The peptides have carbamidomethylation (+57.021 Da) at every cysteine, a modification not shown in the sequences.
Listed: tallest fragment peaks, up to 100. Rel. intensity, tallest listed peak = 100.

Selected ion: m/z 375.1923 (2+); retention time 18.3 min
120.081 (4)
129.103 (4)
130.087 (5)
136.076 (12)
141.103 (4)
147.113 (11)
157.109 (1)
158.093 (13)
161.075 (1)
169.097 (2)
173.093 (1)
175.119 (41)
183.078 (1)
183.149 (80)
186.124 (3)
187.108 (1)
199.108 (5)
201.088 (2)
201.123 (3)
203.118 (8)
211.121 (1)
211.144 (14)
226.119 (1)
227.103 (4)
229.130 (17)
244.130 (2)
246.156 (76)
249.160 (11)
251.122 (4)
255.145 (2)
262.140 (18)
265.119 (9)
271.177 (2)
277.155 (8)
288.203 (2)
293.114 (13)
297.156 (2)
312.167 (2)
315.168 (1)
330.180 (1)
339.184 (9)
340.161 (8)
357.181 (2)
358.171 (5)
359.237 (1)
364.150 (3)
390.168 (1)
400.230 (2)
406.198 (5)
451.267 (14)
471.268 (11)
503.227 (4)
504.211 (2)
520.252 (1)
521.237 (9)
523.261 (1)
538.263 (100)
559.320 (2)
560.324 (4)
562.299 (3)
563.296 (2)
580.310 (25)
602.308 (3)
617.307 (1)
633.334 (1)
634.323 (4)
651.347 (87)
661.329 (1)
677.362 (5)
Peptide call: FMAAGPR (good)
Elemental formula: C33H52N10O8S
Calculated mass: 748.3690 Da
Precursor error: +1.4 ppm
Bond coverage: 4 of 6
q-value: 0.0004
Precursor neutral mass: 748.370 Da
Order taken from the database: A4-P6
Matched peaks: {"imm. F": 120.08, "y1-H2O": 157.11, "y1-NH3": 158.09, "y1": 175.12, "a2": 251.12, "y2-NH3": 255.15, "y3-NH3": 312.17, "y4": 400.23, "y5": 471.27, "y6": 602.31}

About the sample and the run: The biological source of the sample is Moorella thermoacetica ATCC 39073. Proteolysis: trypsin. Peptides were fragmented with HCD and the spectra were recorded on Orbitrap Fusion Lumos.